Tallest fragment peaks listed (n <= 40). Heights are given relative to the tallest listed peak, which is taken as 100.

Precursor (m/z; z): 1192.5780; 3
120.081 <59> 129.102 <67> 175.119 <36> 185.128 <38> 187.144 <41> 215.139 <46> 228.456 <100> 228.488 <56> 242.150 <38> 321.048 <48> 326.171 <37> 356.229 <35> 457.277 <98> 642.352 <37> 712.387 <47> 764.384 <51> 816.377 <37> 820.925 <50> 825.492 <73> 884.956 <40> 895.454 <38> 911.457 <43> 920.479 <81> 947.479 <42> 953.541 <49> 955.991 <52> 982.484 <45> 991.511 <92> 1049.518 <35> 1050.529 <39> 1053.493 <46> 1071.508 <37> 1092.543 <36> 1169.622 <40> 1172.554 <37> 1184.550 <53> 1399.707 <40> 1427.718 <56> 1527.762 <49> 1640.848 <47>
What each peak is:
- b3, 356.229
- b4, 457.277
- b9, 953.541
- b11, 1169.622
- b13, 1399.707
- b14, 1527.762
- b14^2, 764.384
- b15, 1640.848
- b15^2, 820.925
- b16^2, 884.956
- b17^2, 920.479
- b18^2, 955.991
- b19^2, 991.511
- b21^2, 1092.543
- b2-H2O^2, 120.081
- b18-NH3^2, 947.479
- internal-AI, 185.128
- internal-TI-CO, 187.144
- internal-TI, 215.139
- internal-IQ, 242.150
Suggested sequence: KQVTPSAIQSETEQLQAAAMAAEAEQQLETIACS [0.90]
PTMs: none
Calculated mass: 3574.7131 Da
Mass error: -0.3 ppm
Matched intensity: 51%
Protein match: Zinc finger and BTB domain-containing protein 14 (ZBTB14, O43829)
Position in protein: 416-449
Taxon: Homo sapiens
Observed mass: 3574.712 Da
Order taken from the database: K1-V3, P5-Q9, S10-E11, T12-E13, M20-A21, A22-S34

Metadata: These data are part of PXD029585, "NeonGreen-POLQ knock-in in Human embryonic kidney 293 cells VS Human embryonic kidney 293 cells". Species of origin: Homo sapiens. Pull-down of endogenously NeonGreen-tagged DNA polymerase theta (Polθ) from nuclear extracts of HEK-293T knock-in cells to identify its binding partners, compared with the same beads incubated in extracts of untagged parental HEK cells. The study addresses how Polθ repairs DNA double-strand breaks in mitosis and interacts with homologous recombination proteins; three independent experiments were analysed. Recorded for this sample: strain: HEK-293T; material: nuclear extract; extract: mNeonGreen-Trap immunoprecipitation. Protein cleavage by trypsin. Recorded with HCD fragmentation (instrument: Orbitrap Exploris 480).